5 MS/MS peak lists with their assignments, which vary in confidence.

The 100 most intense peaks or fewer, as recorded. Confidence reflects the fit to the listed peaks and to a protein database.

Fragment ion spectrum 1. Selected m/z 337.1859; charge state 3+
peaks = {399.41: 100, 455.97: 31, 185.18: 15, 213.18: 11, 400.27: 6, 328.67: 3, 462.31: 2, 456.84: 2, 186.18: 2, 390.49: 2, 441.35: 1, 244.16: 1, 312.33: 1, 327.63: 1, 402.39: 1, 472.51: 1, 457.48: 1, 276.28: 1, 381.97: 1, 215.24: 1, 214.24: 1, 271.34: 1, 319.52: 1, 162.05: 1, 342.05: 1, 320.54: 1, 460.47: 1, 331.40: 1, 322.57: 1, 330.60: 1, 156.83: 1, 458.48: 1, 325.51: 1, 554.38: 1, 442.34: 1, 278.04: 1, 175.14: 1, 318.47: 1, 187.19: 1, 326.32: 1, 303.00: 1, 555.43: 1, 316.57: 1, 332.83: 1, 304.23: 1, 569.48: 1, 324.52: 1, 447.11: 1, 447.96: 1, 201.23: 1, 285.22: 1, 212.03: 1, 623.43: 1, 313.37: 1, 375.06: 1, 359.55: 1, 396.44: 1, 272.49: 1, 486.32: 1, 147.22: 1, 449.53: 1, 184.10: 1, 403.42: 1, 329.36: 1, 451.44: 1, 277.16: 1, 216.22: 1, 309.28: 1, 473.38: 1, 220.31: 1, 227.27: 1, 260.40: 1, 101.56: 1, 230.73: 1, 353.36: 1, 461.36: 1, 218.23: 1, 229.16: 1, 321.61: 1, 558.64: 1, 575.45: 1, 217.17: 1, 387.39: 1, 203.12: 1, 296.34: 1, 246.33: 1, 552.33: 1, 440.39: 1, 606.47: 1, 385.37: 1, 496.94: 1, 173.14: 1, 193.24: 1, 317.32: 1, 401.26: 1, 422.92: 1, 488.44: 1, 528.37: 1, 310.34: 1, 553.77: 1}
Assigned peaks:
455.97 y7(2+)
Interpretation: VEILNEHR - very weak

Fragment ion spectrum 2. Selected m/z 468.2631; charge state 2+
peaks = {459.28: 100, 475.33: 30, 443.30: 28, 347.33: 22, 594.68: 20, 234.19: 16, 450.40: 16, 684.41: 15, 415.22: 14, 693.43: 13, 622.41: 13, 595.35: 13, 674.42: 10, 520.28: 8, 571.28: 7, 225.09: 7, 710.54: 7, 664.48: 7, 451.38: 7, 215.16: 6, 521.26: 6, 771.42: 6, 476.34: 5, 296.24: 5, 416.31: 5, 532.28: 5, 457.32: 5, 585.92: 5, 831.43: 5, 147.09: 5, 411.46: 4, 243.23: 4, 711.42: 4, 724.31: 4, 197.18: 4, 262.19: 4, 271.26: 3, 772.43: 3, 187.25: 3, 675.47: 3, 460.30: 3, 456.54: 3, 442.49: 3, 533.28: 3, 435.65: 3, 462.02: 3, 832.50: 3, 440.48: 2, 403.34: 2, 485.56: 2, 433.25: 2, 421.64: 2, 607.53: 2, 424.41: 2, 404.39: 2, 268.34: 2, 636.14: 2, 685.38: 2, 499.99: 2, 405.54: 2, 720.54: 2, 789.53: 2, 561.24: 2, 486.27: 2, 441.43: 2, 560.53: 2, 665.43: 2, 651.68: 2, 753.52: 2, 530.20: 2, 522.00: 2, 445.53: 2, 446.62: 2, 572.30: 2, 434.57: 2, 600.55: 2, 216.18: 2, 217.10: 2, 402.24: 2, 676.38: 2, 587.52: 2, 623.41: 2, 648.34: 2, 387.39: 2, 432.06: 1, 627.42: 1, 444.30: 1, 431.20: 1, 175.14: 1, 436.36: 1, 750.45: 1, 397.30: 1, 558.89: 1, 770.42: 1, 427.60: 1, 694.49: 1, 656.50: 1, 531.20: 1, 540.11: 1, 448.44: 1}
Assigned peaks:
459.28 p-H2O(2+)
475.33 y4
443.30 b4-H2O
347.33 y3
234.19 y2
684.41 b6-H2O
693.43 y6
622.41 y5
674.42 a6
571.28 b5-H2O
225.09 b2-H2O
215.16 a2
771.42 b7-H2O
476.34 y4+i
296.24 b3-H2O
457.32 y4-H2O
147.09 y1
243.23 b2
433.25 a4
623.41 y5+i
444.30 b4-H2O+i
694.49 y6+i
Interpretation: ELAFQISK - strong
Order not fixed by the main ion series: E1-L2

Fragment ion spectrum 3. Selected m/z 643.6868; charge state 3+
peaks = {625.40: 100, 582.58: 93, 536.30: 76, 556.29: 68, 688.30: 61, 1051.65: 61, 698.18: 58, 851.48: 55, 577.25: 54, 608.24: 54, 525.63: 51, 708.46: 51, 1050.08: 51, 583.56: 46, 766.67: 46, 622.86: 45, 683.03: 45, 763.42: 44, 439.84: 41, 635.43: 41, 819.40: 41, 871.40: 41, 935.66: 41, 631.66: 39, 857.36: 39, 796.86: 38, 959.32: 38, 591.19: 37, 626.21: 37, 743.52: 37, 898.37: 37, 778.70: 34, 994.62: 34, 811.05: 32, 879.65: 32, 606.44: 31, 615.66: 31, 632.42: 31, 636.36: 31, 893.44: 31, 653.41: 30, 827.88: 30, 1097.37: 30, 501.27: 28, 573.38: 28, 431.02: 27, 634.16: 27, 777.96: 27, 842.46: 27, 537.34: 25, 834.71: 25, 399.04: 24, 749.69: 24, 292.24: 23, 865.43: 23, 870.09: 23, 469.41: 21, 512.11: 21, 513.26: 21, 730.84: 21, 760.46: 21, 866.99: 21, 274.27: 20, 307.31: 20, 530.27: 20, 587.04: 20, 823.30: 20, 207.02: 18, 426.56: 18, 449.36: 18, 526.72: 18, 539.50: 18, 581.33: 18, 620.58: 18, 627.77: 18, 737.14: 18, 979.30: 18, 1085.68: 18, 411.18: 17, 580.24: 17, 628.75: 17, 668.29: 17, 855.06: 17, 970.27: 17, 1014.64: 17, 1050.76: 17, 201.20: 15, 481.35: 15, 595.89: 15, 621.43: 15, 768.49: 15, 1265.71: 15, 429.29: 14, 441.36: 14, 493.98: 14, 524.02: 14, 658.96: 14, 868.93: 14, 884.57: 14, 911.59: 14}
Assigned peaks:
536.30 y4
525.63 y9(2+)
766.67 b7
763.42 y6
635.43 y5
935.66 y8
879.65 b8
653.41 b6
827.88 b15(2+)
537.34 y4+i
469.41 b4
730.84 y13(2+)
274.27 y2
1050.76 b10
Interpretation: NLKLPSLLNGDQVDFVR at M+1 - very weak; else GFQAQSFIATLKYLDVK - very weak

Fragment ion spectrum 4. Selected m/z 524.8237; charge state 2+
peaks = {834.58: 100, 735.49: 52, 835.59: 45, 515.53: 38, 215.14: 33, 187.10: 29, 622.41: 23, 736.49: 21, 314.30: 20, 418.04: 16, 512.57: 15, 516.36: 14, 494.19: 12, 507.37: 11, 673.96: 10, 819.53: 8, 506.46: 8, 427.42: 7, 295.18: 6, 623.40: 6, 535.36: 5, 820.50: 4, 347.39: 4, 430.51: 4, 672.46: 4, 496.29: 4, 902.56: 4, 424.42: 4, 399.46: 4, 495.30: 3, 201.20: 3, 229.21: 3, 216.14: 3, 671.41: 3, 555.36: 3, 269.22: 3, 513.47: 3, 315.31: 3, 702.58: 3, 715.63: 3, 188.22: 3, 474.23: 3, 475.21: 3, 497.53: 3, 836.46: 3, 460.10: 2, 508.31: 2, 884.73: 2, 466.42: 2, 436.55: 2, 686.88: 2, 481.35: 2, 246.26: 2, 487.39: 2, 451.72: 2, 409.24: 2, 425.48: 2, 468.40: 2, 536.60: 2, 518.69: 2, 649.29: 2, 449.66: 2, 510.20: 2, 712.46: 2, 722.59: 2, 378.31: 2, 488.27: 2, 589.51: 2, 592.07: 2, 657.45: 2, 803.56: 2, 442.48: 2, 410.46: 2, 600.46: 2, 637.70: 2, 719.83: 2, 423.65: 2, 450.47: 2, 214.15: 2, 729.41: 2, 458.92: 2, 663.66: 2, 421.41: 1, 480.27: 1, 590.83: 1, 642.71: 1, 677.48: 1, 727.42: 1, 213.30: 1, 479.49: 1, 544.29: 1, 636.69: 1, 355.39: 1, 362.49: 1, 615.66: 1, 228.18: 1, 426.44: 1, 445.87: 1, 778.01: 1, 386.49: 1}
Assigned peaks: nothing assigned
Interpretation: unassigned

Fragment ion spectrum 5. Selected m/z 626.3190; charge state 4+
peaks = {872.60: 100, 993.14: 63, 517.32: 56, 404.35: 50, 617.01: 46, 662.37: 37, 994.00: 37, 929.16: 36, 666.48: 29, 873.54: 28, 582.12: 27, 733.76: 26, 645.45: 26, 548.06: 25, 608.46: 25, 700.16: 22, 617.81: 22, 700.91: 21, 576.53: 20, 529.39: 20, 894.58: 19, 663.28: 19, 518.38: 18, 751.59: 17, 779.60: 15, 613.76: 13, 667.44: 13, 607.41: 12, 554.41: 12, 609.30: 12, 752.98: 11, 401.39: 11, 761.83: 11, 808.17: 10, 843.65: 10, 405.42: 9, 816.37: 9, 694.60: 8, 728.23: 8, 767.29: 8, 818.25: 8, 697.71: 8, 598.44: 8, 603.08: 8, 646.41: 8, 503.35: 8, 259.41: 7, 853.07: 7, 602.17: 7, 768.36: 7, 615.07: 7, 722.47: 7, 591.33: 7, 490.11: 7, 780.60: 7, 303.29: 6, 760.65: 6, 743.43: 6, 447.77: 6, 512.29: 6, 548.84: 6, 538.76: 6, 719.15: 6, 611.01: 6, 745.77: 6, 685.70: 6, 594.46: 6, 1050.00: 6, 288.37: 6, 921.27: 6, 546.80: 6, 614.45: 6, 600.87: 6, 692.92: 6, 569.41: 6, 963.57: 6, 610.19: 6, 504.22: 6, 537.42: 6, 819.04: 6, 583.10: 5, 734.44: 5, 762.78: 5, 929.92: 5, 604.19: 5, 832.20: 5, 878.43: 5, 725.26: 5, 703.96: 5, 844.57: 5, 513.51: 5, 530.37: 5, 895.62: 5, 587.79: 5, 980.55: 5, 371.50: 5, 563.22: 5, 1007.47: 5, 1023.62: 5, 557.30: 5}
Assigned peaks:
872.60 b15(2+)
993.14 b17(2+)
517.32 y5
404.35 y4
929.16 b16(2+)
645.45 y6
518.38 y5+i
554.41 b10(2+)
761.83 y13(2+)
808.17 b14(2+)
843.65 y14(2+)
405.42 y4+i
816.37 b8
646.41 y6+i
303.29 y3
Interpretation: SKAEAESLYQSKYEELQITAGR at M+1 - strong
Order not fixed by the main ion series: S1-L8, S11-E14, A20-R22

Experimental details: The digest was prepared with trypsin. Fragment tolerance: 0.5 m/z.